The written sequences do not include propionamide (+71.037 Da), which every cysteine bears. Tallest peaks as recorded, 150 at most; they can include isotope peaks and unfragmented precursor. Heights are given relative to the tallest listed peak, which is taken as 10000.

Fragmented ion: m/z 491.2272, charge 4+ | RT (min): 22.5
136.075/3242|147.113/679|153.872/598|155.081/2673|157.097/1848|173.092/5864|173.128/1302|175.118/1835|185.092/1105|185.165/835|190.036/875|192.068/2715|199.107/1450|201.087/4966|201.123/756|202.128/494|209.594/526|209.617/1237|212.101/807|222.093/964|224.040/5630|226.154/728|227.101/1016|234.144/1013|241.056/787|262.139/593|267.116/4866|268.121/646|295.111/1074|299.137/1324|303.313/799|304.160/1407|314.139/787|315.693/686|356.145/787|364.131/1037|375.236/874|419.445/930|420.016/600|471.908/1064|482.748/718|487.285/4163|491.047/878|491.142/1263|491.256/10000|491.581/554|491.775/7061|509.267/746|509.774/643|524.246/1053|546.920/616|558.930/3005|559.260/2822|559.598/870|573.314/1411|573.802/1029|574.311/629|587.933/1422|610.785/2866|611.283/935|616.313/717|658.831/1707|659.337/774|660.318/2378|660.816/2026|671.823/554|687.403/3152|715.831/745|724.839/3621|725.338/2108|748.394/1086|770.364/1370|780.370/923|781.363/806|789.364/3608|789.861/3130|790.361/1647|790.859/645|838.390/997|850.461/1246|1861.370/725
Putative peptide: AESPEEVACRKEEEER 99%
Modifications: only the fixed ones | Calculated monoisotopic mass: 1960.8796 Da | Mass error: +0.0 ppm | Taxon: Mus musculus | Neutral mass: 1960.880 Da | Residues whose order the peaks leave open: A1-E2, A8-E14
Marked peaks: 173.092 [a2], 175.118 [y1], 201.087 [b2], 304.160 [y2], 356.145 [internal-PEE], 419.445 [y13(4+)], 558.930 [y13(3+)], 559.260 [y13(3+) M+1], 559.598 [y13(3+) M+2], 587.933 [y14(3+)], 610.785 [y9(2+)], 611.283 [y9(2+) M+1], 660.318 [y10(2+)], 660.816 [y10(2+) M+1], 715.831 [y11-18(2+)], 724.839 [y11(2+)], 725.338 [y11(2+) M+1], 789.364 [y12(2+)], 789.861 [y12(2+) M+1], 790.361 [y12(2+) M+2], 790.859 [y12(2+) M+3]

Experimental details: The sample material stems from Mus musculus. Experimental condition: strain: NIH-3T3; material: fibroblast cells; treatment: retroviral transduction of ARHGAP36-LAP; time: 24 hours after transduction; medium: DMEM with 10% calf serum; extract: LAP tandem affinity purification (anti-GFP and S-protein beads), on-bead digest. For digestion, trypsin was used.